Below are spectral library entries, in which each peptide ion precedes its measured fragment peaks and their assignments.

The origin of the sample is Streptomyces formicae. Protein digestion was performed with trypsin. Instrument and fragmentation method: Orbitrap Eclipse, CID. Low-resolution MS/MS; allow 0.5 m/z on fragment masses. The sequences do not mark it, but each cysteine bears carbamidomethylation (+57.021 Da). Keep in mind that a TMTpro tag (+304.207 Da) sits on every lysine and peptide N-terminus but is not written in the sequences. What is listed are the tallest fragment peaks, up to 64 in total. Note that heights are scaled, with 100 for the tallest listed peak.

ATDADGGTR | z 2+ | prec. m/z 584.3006
1. mz=186.09 int=1.6
2. mz=212.10 int=2.0
3. mz=214.11 int=2.8
4. mz=230.16 int=1.7
5. mz=255.13 int=19.3
6. mz=262.11 int=4.2
7. mz=266.16 int=2.9
8. mz=272.17 int=7.2
9. mz=303.23 int=1.9
10. mz=304.12 int=1.6
11. mz=305.23 int=21.1
12. mz=313.20 int=2.3
13. mz=319.17 int=2.1
14. mz=321.26 int=9.6
15. mz=322.21 int=1.8
16. mz=347.15 int=1.6
17. mz=354.22 int=5.3
18. mz=376.32 int=1.7
19. mz=390.21 int=28.7 y4
20. mz=391.19 int=3.6 y4 M+1
21. mz=410.22 int=1.7
22. mz=417.19 int=1.9
23. mz=418.24 int=4.0
24. mz=419.28 int=3.3
25. mz=422.23 int=2.2
26. mz=456.41 int=2.2
27. mz=462.23 int=1.9
28. mz=470.21 int=1.6
29. mz=475.33 int=4.0
30. mz=488.17 int=1.7
31. mz=492.39 int=2.0
32. mz=495.26 int=1.9
33. mz=524.33 int=4.0
34. mz=526.39 int=15.1
35. mz=530.80 int=2.5
36. mz=531.79 int=15.2
37. mz=538.31 int=3.3
38. mz=540.22 int=5.3
39. mz=549.19 int=5.6
40. mz=550.28 int=3.6
41. mz=552.32 int=3.2
42. mz=553.24 int=3.8
43. mz=553.84 int=2.6
44. mz=556.29 int=3.4
45. mz=558.71 int=3.6
46. mz=562.26 int=8.5
47. mz=566.38 int=100.0
48. mz=567.40 int=13.9
49. mz=575.32 int=27.5 p-H2O^2
50. mz=576.24 int=12.7
51. mz=592.32 int=9.7 b3
52. mz=693.37 int=2.4
53. mz=706.37 int=1.6
54. mz=778.45 int=28.0 b5
55. mz=821.53 int=1.6
56. mz=936.55 int=2.3
57. mz=993.48 int=2.1 b8
58. mz=1007.45 int=8.8
59. mz=1008.49 int=3.4
60. mz=1009.48 int=3.4
61. mz=1010.46 int=4.7
62. mz=1011.48 int=7.5
63. mz=1012.52 int=7.1
64. mz=1013.55 int=5.4
Probability correct: 0.98

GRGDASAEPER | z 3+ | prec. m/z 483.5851
1. mz=166.10 int=14.2
2. mz=175.08 int=15.3 y1
3. mz=259.12 int=3.1
4. mz=259.61 int=3.2
5. mz=297.11 int=5.3
6. mz=309.65 int=3.0
7. mz=333.19 int=7.3
8. mz=345.69 int=70.6 b4^2
9. mz=346.19 int=10.5
10. mz=352.15 int=7.7
11. mz=381.25 int=2.6 b5^2
12. mz=384.22 int=4.4 y3-NH3
13. mz=401.24 int=43.6 y3
14. mz=402.19 int=8.3 y3 M+1
15. mz=424.64 int=2.7
16. mz=431.22 int=2.4
17. mz=442.85 int=2.6
18. mz=446.22 int=3.6
19. mz=451.25 int=3.2
20. mz=460.23 int=7.8 b7^2
21. mz=461.69 int=3.8
22. mz=462.28 int=2.6
23. mz=465.82 int=2.7
24. mz=469.88 int=2.4
25. mz=471.96 int=4.9
26. mz=473.54 int=3.0
27. mz=474.75 int=14.6
28. mz=477.59 int=7.9
29. mz=478.01 int=5.9
30. mz=490.26 int=2.3
31. mz=505.26 int=3.4
32. mz=510.78 int=5.1
33. mz=524.93 int=100.0 b8^2
34. mz=530.20 int=3.4 y4
35. mz=561.32 int=3.4
36. mz=601.39 int=5.7 y5
37. mz=623.83 int=6.8
38. mz=624.42 int=4.0
39. mz=634.32 int=7.7
40. mz=637.86 int=51.0 b10^2
41. mz=638.43 int=31.6
42. mz=639.18 int=6.3
43. mz=644.27 int=5.1
44. mz=644.81 int=33.2
45. mz=645.29 int=20.2
46. mz=645.81 int=13.4
47. mz=646.29 int=29.2
48. mz=646.79 int=43.8
49. mz=647.31 int=25.1
50. mz=647.78 int=21.6
51. mz=648.32 int=9.4
52. mz=659.40 int=3.8
53. mz=660.18 int=4.2
54. mz=660.69 int=4.1
55. mz=688.36 int=4.6 y6
56. mz=747.27 int=2.9
57. mz=759.46 int=28.2 y7
58. mz=760.43 int=11.8 y7 M+1
59. mz=806.45 int=7.2
60. mz=807.29 int=2.5
61. mz=808.51 int=2.8
62. mz=809.48 int=6.2
63. mz=810.50 int=5.0
64. mz=1119.53 int=12.8
Probability correct: 0.99